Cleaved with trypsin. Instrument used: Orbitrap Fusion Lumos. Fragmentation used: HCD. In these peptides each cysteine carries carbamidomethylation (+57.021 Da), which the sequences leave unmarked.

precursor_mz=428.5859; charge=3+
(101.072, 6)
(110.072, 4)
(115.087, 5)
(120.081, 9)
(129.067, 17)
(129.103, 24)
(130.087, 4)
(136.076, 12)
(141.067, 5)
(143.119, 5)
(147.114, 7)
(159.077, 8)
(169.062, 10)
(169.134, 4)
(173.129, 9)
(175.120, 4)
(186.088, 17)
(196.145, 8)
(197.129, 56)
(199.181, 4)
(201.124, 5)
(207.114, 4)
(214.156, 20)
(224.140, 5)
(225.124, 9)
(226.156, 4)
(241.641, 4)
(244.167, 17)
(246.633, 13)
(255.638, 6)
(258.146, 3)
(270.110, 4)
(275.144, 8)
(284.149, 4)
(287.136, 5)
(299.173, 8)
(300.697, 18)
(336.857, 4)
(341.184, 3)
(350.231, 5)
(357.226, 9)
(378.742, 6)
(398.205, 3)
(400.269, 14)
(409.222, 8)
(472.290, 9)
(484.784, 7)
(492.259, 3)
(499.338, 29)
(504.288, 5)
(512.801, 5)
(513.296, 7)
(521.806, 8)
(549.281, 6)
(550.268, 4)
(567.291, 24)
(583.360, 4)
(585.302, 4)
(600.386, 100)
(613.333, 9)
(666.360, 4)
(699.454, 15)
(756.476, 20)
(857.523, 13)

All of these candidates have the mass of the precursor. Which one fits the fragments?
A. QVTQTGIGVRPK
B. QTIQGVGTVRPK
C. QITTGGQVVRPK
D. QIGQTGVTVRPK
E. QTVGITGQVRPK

D - QIGQTGVTVRPK.

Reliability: confident, 99%
Labelled peaks:
101.072  a1
129.103  y1-H2O
130.087  y1-NH3
141.067  internal-TG-H2O
147.114  y1
159.077  internal-TG
173.129  internal-VT-CO
186.088  internal-GQ
201.124  internal-VT
214.156  a2
224.140  b2-H2O
225.124  b2-NH3
226.156  y2-H2O
244.167  y2
258.146  internal-TGV
287.136  internal-GQT
299.173  b3
300.697  y5^2
350.231  y6^2
357.226  internal-TVR
378.742  y7^2
400.269  y3
409.222  b4-H2O
484.784  y9-NH3^2
499.338  y4
512.801  y10-H2O^2
513.296  y10-NH3^2
521.806  y10^2
567.291  b6-H2O
583.360  y5-NH3
585.302  b6
600.386  y5
666.360  b7-H2O
699.454  y6
756.476  y7
857.523  y8